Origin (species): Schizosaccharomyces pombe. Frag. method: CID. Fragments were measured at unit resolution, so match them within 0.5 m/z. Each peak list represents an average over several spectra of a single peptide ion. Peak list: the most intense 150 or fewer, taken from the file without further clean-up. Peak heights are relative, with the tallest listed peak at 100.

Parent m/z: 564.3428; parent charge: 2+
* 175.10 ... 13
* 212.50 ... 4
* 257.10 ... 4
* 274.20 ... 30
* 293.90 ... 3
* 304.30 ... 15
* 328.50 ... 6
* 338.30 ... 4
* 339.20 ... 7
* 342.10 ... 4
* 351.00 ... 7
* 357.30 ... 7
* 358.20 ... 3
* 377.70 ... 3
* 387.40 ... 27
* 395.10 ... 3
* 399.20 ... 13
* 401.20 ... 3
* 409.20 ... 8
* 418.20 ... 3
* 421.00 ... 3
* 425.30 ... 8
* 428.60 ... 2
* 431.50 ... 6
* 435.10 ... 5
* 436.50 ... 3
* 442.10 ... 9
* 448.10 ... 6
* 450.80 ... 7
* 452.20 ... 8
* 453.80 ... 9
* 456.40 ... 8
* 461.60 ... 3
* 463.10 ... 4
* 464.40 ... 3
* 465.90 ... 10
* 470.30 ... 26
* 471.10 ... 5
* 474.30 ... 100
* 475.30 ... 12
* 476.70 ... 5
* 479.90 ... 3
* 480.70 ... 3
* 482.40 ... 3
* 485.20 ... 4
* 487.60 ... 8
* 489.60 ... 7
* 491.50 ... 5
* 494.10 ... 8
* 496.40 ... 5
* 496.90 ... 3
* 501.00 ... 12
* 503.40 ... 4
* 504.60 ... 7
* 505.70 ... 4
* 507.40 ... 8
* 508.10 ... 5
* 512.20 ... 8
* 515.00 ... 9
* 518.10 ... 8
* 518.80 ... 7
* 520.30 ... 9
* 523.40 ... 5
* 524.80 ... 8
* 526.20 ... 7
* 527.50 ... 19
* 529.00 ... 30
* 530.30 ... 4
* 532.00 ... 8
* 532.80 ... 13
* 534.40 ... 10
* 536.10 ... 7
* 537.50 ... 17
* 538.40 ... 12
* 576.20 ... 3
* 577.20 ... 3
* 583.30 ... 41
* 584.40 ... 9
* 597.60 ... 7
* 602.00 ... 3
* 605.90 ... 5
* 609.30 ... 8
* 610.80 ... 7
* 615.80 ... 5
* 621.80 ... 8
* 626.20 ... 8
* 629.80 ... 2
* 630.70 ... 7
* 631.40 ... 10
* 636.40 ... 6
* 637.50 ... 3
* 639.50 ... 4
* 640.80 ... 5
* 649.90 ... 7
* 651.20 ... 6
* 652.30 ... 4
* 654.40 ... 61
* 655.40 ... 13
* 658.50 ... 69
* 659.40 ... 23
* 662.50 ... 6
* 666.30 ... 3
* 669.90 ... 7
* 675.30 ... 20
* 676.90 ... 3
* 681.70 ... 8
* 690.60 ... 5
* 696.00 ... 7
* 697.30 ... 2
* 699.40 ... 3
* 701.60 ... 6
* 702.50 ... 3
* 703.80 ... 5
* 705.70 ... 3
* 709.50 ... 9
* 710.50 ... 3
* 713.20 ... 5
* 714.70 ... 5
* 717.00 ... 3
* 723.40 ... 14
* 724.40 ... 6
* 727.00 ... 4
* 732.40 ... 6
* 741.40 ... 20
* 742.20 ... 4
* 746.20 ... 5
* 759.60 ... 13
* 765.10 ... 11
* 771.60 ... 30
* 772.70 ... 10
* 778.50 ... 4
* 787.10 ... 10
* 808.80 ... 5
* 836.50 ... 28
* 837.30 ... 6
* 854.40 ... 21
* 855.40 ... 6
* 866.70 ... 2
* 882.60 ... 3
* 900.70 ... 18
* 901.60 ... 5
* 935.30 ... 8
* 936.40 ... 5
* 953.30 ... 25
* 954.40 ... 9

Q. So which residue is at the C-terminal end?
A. Arginine, written R.

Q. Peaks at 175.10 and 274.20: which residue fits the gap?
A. The difference is 99.10, which corresponds to valine (V), residue mass 99.07.

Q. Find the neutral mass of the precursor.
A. (m/z − 1.00728) × 2 = 1126.671 Da.

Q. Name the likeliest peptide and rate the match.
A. AGVELLASLVR
Confidence in the match: 99%

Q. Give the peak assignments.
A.
- y(1), 175.10
- y(2), 274.20
- b(4)-18, 339.20
- y(3), 387.40
- b(5)-18, 452.20
- y(4)-18, 456.40
- b(5), 470.30
- b(5)+i, 471.10
- y(4), 474.30
- y(4)+i, 475.30
- y(10)(2+), 529.00
- b(6), 583.30
- b(6)+i, 584.40
- b(7)-18, 636.40
- b(7), 654.40
- b(7)+i, 655.40
- y(6), 658.50
- y(6)+i, 659.40
- b(8)-18, 723.40
- b(8)-18+i, 724.40
- b(8), 741.40
- y(7), 771.60
- y(7)+i, 772.70
- b(9)-18, 836.50
- b(9), 854.40
- b(9)+i, 855.40
- y(8), 900.70
- y(8)+i, 901.60

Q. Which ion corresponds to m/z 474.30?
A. The peak at m/z 474.30 is y(4): the last 4 residues (SLVR), charge 1+.

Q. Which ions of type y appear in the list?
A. y1, y2, y3, y4, y6, y7, y8 and y10.

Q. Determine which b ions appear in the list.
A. b5, b6, b7, b8 and b9.

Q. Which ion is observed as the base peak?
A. The m/z 474.30 peak is y(4), meaning the last 4 residues (SLVR), charge 1+.